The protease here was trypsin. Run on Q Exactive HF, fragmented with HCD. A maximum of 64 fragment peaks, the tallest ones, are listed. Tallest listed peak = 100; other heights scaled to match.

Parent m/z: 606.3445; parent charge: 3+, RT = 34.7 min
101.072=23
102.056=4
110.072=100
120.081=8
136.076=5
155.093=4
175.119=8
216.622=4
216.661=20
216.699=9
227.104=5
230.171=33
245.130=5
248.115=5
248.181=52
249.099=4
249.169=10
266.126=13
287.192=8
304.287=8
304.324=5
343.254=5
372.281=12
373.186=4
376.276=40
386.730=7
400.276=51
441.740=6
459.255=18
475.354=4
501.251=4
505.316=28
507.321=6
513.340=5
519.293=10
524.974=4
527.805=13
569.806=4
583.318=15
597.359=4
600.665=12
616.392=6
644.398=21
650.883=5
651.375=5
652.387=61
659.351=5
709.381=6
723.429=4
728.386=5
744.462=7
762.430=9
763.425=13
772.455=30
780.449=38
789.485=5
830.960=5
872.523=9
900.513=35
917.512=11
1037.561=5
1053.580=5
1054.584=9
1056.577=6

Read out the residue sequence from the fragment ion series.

With m/z 606.3445 and charge 3+, the precursor has a neutral mass of 1816.012 Da.

y ions in order from the C-terminus, measured from water plus a proton (19.018):
y1 376.276: +357.258 = K(+229.16)
y2 505.316: +129.040 = E
y3 652.387: +147.071 = F
y4 780.449: +128.062 = Q
y5 917.512: +137.063 = H
Subtract the last y ion from the whole peptide (MH+): 899.51 = an unresolved gap

b series, read from the N-terminus, beginning at a proton (1.007):
b1 287.192: +286.185 = G with the terminal +229.16
b2 400.276: +113.084 = L/I
b4 644.398: +244.122 = perhaps F + P, or L/I + M (order unknown)
b5 772.455: +128.057 = Q
b6 900.513: +128.058 = Q
b7 1037.561: +137.048 = H

So far the sequence reads [TMT6plex]-GL[gap 244.122]QQHQFEK[TMT6plex], with masses in place of the unread parts. L stands for leucine or isoleucine, which have the same mass.

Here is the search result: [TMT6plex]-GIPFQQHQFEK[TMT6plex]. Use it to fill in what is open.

Gap 244.122 -> PF (244.121)
Its calculated mass is 1816.004 Da, and the precursor gives 1816.012.

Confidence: 99%
Annotation: 101.07 = Imm-Q; 102.06 = Imm-E; 110.07 = Imm-H; 120.08 = Imm-F; 230.17 = intact tag; 245.13 = int. PF; 266.13 = int. QH; 287.19 = b1; 372.28 = a2; 373.19 = int. PFQ; 376.28 = y1; 400.28 = b2; 459.26 = y5²⁺; 505.32 = y2; 519.29 = b7²⁺; 583.32 = b8²⁺; 600.67 = p-NH3³⁺; 644.40 = b4; 652.39 = y3; 709.38 = y9²⁺; 744.46 = a5; 762.43 = y4-H2O; 763.43 = y4-NH3; 772.46 = b5; 780.45 = y4; 872.52 = a6; 900.51 = b6; 917.51 = y5; 1037.56 = b7